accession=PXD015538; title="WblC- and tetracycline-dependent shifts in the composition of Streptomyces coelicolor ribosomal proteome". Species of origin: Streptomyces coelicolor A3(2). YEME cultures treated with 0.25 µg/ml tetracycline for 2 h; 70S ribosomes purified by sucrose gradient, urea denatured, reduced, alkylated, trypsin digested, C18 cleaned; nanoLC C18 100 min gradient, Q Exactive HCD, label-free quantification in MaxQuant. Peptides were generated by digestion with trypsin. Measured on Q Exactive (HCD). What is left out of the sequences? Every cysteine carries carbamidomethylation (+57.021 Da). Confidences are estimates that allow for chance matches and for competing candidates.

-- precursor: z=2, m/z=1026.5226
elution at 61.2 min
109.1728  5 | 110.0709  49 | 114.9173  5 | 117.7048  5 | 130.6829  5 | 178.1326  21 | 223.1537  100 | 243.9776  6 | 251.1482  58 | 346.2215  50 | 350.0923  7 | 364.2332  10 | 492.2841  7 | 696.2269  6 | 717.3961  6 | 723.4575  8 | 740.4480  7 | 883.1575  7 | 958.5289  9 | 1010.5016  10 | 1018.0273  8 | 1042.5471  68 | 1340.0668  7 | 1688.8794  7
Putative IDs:
1. HIIQGGAAFDPEVAEITGAR	90%
PTMs: none
Formula: C90H142N26O29
Monoisotopic mass: 2051.0436 Da
Mass error: -6.3 ppm
Intensity explained: 78%
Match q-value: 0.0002
Protein match: ATP-dependent RNA helicase (SCO4096, Q9RKJ0)
Residues: 426-445
Taxon: Streptomyces coelicolor
Precursor neutral mass: 2051.031 Da
Stretches of unproven order: H1-I2, G5-D10, P11-V13, A14-R20
Peak annotations: 110.07 -> Imm-H | 223.15 -> a2+ | 251.15 -> b2+ | 346.22 -> b3-H2O+ | 364.23 -> b3+ | 492.28 -> b4+ | 717.40 -> y7+ | 1010.50 -> b10+ | 1018.03 -> parent-NH3++ | 1042.55 -> y10+